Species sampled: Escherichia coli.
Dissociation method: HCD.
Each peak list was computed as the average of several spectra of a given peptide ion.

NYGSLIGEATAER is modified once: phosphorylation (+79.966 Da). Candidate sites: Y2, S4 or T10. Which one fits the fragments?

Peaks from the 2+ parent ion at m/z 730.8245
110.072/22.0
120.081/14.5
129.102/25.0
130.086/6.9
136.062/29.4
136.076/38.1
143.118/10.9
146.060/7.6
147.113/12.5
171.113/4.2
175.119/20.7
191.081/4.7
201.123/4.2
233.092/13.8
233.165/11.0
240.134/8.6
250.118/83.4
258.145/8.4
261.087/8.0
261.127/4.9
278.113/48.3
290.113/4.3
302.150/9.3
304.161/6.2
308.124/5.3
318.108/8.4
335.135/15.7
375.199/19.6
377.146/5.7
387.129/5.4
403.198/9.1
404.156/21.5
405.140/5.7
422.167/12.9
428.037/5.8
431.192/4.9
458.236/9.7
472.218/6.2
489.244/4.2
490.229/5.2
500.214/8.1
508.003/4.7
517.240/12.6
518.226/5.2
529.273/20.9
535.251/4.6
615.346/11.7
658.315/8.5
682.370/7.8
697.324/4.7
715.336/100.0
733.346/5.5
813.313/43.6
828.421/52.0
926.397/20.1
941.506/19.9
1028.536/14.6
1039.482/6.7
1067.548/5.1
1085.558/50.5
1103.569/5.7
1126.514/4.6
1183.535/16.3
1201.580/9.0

Take b4 at 422.167, y7 at 813.313 and y8 at 926.397: this evidence fits T10 and not S4. T10 fits b2 at 278.113, y7 at 813.313 and y8 at 926.397; the alternative, Y2, fails to. T10 is the site: NYGSLIGEAT[Phospho]AER.

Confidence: very strong
Assigned peaks: 136.076 -> immonium Y | 143.118 -> int. IG-CO | 171.113 -> int. IG | 175.119 -> y1 | 201.123 -> int. SL | 240.134 -> int. GSL-H2O | 250.118 -> a2 | 258.145 -> int. GSL | 261.087 -> b2-NH3 | 278.113 -> b2 | 290.113 -> int. YGS-H2O | 304.161 -> y2 | 308.124 -> int. YGS | 318.108 -> b3-NH3 | 335.135 -> b3 | 375.199 -> y3 | 404.156 -> b4-H2O | 405.140 -> b4-NH3 | 422.167 -> b4 | 458.236 -> y4-H3PO4 | 517.240 -> b5-H2O | 518.226 -> b5-NH3 | 529.273 -> y5-H3PO4 | 535.251 -> b5 | 658.315 -> y6-H3PO4 | 715.336 -> y7-H3PO4 | 813.313 -> y7 | 828.421 -> y8-H3PO4 | 926.397 -> y8 | 941.506 -> y9-H3PO4 | 1028.536 -> y10-H3PO4 | 1039.482 -> y9 | 1085.558 -> y11-H3PO4 | 1126.514 -> y10 | 1183.535 -> y11